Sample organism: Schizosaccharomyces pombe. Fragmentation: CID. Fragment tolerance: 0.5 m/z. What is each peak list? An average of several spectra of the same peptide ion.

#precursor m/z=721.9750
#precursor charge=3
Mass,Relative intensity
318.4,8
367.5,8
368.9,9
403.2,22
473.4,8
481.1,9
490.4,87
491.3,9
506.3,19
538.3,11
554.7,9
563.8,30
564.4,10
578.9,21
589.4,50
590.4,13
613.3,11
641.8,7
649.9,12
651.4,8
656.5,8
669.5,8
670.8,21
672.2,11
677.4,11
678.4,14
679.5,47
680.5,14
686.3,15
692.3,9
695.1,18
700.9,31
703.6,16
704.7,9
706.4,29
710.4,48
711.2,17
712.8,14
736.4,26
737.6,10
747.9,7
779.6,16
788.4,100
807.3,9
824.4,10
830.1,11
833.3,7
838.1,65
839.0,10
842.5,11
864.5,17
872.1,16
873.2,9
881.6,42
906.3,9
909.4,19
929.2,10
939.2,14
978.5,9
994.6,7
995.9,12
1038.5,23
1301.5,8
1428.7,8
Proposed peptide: LGM[Oxidation]YTQNDVDM[Oxidation]GAM[Oxidation]VSNNR (0.99)
PTMs: oxidation on M3, oxidation on M11 and oxidation on M14 | Formula: C85H138N26O34S3 | Calculated monoisotopic mass: 2162.9031 Da | Matched intensity: 59% | Protein match: Putative aldehyde dehydrogenase-like protein C21C3 (SPBC21C3.15c, Q9P7K9) | Residues: 302-320 | Taxon: Schizosaccharomyces pombe | Order not shown by the fragments: L1-Y4, T5-Q6, N17-R19
Peak assignments:
368.9 → y6++
403.2 → y3
490.4 → y4
491.3 → y4 13C
506.3 → y9++
563.8 → y10++
589.4 → y5
590.4 → y5 13C
613.3 → y11++
641.8 → b11-H2O++
679.5 → b12++
692.3 → b6-H2O
710.4 → b6
736.4 → y6
737.6 → y6 13C
779.6 → b14-H2O++
788.4 → b14++
824.4 → b7
833.3 → y15-H2O++
838.1 → b15++
842.5 → y15++
864.5 → y8
881.6 → b16++
994.6 → y9-NH3
1038.5 → b9
1428.7 → b13